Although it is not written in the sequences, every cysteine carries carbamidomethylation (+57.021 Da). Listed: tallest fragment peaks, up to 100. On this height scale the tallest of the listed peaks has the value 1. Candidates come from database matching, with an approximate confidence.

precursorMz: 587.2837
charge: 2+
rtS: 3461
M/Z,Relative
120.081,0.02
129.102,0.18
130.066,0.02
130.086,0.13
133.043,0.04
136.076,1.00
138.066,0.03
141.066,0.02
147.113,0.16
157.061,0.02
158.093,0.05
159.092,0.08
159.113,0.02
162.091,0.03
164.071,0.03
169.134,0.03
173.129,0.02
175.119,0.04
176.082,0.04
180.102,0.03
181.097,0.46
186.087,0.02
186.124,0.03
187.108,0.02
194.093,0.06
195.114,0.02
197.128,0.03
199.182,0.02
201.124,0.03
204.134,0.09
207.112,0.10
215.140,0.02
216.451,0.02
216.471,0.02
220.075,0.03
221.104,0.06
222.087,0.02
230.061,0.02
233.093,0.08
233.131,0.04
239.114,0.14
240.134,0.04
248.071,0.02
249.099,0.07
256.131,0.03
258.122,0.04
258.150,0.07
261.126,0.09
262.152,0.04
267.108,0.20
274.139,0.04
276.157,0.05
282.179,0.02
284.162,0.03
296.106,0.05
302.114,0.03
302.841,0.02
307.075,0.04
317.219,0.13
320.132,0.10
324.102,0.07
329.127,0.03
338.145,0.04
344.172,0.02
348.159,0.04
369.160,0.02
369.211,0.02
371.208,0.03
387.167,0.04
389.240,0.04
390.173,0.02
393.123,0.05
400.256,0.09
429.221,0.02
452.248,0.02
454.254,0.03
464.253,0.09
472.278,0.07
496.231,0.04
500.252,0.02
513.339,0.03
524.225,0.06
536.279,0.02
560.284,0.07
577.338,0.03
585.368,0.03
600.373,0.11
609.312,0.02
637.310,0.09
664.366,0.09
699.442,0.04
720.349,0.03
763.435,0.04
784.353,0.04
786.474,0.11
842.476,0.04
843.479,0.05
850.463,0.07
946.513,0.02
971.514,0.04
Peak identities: 129.102 (y1-H2O) | 130.086 (y1-NH3) | 133.043 (immonium C(cam)) | 136.076 (immonium Y) | 147.113 (y1) | 186.124 (y2-H2O) | 187.108 (y2-NH3) | 204.134 (y2) | 256.131 (internal SVS-H2O) | 274.139 (internal SVS) | 296.106 (a2) | 317.219 (y3) | 324.102 (b2) | 348.159 (internal SLM(ox)) | 393.123 (b3-H2O) | 400.256 (y4-CH4SO) | 464.253 (y4) | 513.339 (y5-CH4SO) | 577.338 (y5) | 600.373 (y6-CH4SO) | 664.366 (y6) | 699.442 (y7-CH4SO) | 763.435 (y7) | 786.474 (y8-CH4SO) | 850.463 (y8)
Best hit: YCSVSLM(ox)LGK
Probability correct: 0.99
Molecular formula: C50H84N12O16S2 | Calculated monoisotopic mass: 1172.5570 Da | Mass error: -3.5 ppm | Cleavages seen: 8 of 9 | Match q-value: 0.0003 | Protein's organism: Proteus mirabilis | Residues whose order the peaks leave open: Y1-C2
Further peaks fit a co-eluting peptide: HEAWLM(ox)LEK, charge 2, m/z 586.79; its peaks: 267.108 (b2) | 276.157 (y2) | 338.145 (b3) | 389.240 (y3) | 524.225 (b4) | 536.279 (y4) | 637.310 (b5)

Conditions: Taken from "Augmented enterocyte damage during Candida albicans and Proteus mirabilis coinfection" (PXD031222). The study's record names Candida albicans and Proteus mirabilis HI4320. Sample details: strain: HI4320; medium: KBM cell culture medium; treatment: none (unconditioned medium); time: 5 h. Digestion of the proteins employed trypsin. Instrument | Q Exactive HF.